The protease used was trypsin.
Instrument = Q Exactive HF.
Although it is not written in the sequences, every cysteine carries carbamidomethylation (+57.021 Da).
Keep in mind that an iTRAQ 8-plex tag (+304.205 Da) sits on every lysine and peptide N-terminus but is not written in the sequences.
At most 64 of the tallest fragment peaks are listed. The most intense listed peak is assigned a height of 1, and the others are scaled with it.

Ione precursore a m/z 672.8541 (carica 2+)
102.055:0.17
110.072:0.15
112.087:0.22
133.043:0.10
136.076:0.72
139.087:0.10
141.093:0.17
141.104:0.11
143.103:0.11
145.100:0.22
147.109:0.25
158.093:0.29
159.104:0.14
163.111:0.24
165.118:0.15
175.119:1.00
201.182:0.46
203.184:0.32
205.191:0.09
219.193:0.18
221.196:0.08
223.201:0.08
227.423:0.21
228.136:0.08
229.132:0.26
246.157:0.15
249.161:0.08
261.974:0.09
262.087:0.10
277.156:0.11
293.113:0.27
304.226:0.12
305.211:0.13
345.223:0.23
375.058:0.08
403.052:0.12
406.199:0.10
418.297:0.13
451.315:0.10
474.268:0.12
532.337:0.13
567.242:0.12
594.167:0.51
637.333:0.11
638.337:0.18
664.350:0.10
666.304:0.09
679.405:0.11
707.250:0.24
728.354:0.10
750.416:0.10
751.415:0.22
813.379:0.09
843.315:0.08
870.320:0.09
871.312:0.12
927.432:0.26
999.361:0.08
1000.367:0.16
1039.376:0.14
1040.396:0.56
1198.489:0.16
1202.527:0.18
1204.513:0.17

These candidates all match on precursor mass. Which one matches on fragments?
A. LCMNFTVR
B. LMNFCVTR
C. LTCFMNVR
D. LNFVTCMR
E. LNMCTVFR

LNFVTCMR, candidate D. Tally of matched b and y ions: 3 for A, 3 for B, 3 for C, 8 for D and 5 for E.

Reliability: confident, 98%
Fragment matches:
  112.087 imm(R-NH3)
  133.043 imm(C(cam))
  158.093 y1-NH3
  175.119 y1
  305.211 tag ion
  418.297 b1
  532.337 b2
  567.242 y4
  664.350 p-NH3++
  666.304 y5
  679.405 b3
  813.379 y6
  927.432 y7